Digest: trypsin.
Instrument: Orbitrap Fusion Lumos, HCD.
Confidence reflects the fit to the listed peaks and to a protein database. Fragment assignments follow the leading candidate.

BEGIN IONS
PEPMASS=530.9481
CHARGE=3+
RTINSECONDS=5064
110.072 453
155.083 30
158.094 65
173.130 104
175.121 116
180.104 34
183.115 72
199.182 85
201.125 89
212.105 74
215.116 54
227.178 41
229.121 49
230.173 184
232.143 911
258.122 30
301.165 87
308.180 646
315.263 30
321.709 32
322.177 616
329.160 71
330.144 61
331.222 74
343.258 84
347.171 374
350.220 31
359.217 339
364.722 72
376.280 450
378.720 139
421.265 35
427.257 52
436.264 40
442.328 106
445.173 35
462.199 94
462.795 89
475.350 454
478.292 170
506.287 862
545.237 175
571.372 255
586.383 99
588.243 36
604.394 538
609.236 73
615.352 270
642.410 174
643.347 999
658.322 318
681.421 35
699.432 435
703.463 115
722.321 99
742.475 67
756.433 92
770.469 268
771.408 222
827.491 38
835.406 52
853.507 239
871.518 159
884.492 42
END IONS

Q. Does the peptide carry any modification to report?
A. Yes, specifically a TMT 6/10/11-plex tag on the N-terminus, oxidation on M7 and deamidation on N9.

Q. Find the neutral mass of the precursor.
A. 1589.822 Da; that is (m/z − 1.00728) times 3.

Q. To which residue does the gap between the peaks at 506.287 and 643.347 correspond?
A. That is a gap of 137.060, so it matches histidine (H) (residue mass 137.059).

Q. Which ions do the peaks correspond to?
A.
110.072 → imm(H)
158.094 → y1-NH3
175.121 → y1
199.182 → internal II-CO
215.116 → y2-NH3
227.178 → internal II
230.173 → intact tag
232.143 → y2
322.177 → b3^2
329.160 → y3-H2O
330.144 → y3-NH3
331.222 → a1
347.171 → y3
359.217 → b1
378.720 → b4^2
445.173 → y4-NH3
462.199 → y4
478.292 → a2
506.287 → b2
545.237 → y5-CH4SO
609.236 → y5
615.352 → a3
643.347 → b3
658.322 → y6-CH4SO
722.321 → y6
756.433 → b4
771.408 → y7-CH4SO
835.406 → y7
884.492 → y8-CH4SO

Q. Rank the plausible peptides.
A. (tmt)-EFHIILM(ox)DN(deam)GR (almost certain, 99%)

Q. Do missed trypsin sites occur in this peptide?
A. It has none.

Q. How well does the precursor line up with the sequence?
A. The error is +9.4 ppm relative to the theoretical m/z of 530.9431.